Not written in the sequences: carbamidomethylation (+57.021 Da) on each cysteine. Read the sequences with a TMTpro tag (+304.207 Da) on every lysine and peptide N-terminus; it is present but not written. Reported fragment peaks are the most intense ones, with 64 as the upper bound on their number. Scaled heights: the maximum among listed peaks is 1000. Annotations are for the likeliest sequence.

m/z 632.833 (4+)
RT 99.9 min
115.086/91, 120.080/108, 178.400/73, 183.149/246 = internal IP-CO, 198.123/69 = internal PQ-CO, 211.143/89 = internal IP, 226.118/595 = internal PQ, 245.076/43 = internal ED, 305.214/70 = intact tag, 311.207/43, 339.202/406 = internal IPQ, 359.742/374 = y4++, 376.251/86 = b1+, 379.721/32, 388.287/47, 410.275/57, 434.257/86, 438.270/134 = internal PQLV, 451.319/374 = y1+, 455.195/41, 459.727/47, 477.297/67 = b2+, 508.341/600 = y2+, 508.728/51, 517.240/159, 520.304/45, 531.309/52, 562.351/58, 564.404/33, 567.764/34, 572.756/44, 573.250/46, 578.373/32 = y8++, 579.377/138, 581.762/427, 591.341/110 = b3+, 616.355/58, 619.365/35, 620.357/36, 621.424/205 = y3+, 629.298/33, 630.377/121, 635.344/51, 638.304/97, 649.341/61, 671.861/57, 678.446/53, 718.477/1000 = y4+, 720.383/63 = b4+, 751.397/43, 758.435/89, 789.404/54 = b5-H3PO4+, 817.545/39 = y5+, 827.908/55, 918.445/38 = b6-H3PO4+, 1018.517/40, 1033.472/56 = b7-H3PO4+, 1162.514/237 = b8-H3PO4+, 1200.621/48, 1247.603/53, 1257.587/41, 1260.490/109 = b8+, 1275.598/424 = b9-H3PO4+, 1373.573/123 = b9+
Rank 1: ATNES(ph)EDEIPQLVPIGK
Assignment confidence: very strong, 99%
Mods: phosphorylation on S5
Molecular formula: C95[13C]14H181N22[15N]4O39P
Theoretical neutral mass: 2527.3068 Da
Backbone bonds with an ion: 11 of 16
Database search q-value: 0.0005
Protein match: Ribosomal L1 domain-containing protein 1 (RSL1D1, O76021)
Residues: 357-373
Species: Homo sapiens
Measured neutral mass: 2527.303 Da
Order not fixed by the main ion series: S5-E8, P10-L12

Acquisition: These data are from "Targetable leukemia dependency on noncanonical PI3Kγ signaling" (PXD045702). Sampled organism(s): Homo sapiens. Recorded for this sample: extract: phosphopeptide enrichment (Fe-NTA). Proteins were subjected to digestion with trypsin. For these measurements the instrument was Orbitrap Fusion Lumos and fragmentation was done by HCD.